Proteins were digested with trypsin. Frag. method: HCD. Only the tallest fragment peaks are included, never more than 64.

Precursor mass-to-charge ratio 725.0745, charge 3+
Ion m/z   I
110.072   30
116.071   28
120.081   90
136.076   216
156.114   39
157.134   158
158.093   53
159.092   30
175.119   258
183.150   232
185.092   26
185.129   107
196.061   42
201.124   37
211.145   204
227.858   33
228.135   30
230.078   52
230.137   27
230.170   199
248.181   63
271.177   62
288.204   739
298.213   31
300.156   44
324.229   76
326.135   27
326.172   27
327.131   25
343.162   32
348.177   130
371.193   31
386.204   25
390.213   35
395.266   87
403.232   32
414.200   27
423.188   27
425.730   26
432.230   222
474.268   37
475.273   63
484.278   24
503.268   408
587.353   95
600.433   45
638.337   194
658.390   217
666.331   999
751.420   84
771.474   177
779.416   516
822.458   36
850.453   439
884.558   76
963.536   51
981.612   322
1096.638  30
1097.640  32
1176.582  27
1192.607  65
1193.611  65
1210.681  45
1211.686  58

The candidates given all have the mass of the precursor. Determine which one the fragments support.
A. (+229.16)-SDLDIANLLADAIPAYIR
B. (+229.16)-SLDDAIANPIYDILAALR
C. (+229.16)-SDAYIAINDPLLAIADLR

C, namely (+229.16)-SDAYIAINDPLLAIADLR. Per candidate, the matched b and y ions number 3 for A, 3 for B and 18 for C.

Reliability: high
Labelled peaks:
  666.331 b4
  288.204 y2
  779.416 b5
  850.453 b6
  503.268 b3
  981.612 y9
  175.119 y1
  183.150 internal PL-CO
  432.230 b2
  658.390 y6
  136.076 imm Y
  211.145 internal PL
  230.170 tag ion
  638.337 a4
  771.474 y7
  157.134 internal IA-CO
  185.129 internal IA
  587.353 y5
  395.266 internal PLLA
  751.420 a5
  324.229 internal PLL
  884.558 y8
  1193.611 b9 isotope
  1192.607 b9
  475.273 a3
  271.177 y2-NH3
  1211.686 y11 isotope
  158.093 y1-NH3
  230.078 internal ND
  963.536 b7
  1210.681 y11
  300.156 internal IAD
  474.268 y4
  822.458 a6
  403.232 y3
  343.162 internal IND
  1097.640 y10 isotope
  371.193 internal AIAD
  298.213 internal IAI
  1096.638 y10
  228.135 internal IN
  414.200 internal AIND
  326.172 internal DPL
  327.131 internal NDP
  386.204 y3-NH3